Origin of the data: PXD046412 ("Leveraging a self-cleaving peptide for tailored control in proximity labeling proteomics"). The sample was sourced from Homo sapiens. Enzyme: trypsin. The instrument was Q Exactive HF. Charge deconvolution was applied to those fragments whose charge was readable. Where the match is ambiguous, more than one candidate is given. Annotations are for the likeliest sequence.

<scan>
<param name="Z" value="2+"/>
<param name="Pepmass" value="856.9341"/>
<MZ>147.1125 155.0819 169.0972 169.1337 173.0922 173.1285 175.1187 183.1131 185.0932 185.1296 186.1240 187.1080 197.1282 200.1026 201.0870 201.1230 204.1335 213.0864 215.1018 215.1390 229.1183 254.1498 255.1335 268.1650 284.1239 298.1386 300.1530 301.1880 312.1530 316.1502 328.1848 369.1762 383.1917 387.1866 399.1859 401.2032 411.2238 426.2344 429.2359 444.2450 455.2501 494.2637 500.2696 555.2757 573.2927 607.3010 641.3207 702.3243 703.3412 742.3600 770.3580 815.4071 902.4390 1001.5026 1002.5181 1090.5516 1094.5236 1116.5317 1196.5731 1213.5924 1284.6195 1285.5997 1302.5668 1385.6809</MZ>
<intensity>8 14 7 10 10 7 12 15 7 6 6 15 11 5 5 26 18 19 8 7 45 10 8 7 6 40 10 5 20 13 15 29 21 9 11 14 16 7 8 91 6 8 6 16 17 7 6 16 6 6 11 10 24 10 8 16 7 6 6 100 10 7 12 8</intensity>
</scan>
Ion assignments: y1 +K 147.1125; y2 +G 204.1335; y4 +PE[Methyl] 444.2450; y5 +E 573.2927; y6 +E 702.3243; y7 +I 815.4071; y8 +S 902.4390; y9 +V 1001.5026; y10 +D 1116.5317; y11 +P 1213.5924; y11^2 607.3010; y12 +A 1284.6195; y13 +T 1385.6809; b2 +ID 229.1183; b3 +V 328.1848; b4 +T 429.2359; b5 +A 500.2696; y2-18 186.1240; y2-17 187.1080; y4-18 426.2344; y5-18 555.2757; y11-17 1196.5731; b4-18 411.2238; a2 201.1230; int TA-18 155.0819; int AP 169.0972; int TA 173.0922; int PD-28 185.0932; int E[Methyl]G 201.0870; int PD 213.0864; int DV 215.1018; int APD 284.1239; int PE[Methyl]G 298.1386; int PDV 312.1530; int DVT 316.1502; int APDV 383.1917; int DVTA 387.1866; int PDVS 399.1859
Best hit: IDVTAPDVSIEEPE[Methyl]GK (0.85)
Mods: methylation on E14
Bond coverage: 13 of 15
Protein's organism: Homo sapiens
Measured neutral mass: 1711.854 Da
Order not shown by the fragments: I1-D2, P13-E14